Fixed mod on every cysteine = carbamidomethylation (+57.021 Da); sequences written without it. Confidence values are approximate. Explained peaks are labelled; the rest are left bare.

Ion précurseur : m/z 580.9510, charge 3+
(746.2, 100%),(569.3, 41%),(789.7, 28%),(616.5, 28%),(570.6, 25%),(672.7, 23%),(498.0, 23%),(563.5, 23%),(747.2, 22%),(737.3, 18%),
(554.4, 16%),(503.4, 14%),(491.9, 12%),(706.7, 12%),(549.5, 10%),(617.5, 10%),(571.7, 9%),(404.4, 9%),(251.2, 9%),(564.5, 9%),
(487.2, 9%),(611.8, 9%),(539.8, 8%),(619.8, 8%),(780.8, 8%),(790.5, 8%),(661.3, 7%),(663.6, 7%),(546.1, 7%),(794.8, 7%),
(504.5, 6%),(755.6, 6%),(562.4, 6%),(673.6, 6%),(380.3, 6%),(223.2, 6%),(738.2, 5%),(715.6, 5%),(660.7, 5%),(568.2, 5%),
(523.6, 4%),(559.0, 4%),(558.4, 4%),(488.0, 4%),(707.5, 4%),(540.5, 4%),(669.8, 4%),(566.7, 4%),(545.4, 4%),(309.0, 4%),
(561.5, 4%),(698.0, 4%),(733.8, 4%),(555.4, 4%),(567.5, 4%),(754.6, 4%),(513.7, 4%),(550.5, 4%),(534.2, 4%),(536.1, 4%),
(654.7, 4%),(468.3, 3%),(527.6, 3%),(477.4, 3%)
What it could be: no peptide assigned

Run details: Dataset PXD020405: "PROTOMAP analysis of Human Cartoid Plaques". Organism(s): Homo sapiens. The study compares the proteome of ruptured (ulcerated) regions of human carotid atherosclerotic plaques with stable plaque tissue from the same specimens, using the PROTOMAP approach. 100 µg protein extract separated on 10% SDS-PAGE; each lane cut into 22 bands, in-gel trypsin digestion; label-free LC-MS/MS on LTQ or LTQ Orbitrap Velos. Sample details: material: carotid atherosclerotic plaque tissue; clinical group: carotid atherosclerosis; method: SDS-PAGE in-gel tryptic digest, label-free LC-MS/MS; fraction: gel band 3. Digested with trypsin. MS2 fragmentation method: CID. Fragment masses are of low resolution, good to about 0.5 m/z.